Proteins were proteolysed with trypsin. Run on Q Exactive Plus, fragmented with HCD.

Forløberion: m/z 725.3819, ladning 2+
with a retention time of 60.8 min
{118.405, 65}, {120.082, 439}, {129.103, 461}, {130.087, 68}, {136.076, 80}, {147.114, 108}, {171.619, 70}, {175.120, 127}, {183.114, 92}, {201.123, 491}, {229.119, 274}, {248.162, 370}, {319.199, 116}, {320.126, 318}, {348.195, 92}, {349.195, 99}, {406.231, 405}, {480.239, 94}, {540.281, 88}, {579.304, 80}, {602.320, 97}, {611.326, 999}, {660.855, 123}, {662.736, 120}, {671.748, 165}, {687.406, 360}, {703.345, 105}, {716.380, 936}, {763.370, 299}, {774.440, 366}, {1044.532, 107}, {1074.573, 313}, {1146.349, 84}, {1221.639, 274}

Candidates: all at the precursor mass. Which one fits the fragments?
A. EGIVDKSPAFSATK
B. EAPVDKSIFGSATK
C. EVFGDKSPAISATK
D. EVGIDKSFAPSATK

C (EVFGDKSPAISATK). For the b and y ions, the match counts are 6 for A, 6 for B, 13 for C and 9 for D.

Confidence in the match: 0.99
Fragment ions: y1+ (147.114), y2+ (248.162), y3+ (319.199), y4+ (406.231), y7+ (687.406), y8+ (774.440), y11+ (1074.573), y12+ (1221.639), y12++ (611.326), y13++ (660.855), b2+ (229.119), b7+ (763.370), b10+ (1044.532), y1-H2O+ (129.103), y1-NH3+ (130.087), y12-H2O++ (602.320), a2+ (201.123), a3+ (348.195), parent-H2O++ (716.380), int. FGD (320.126), Imm-F (120.082)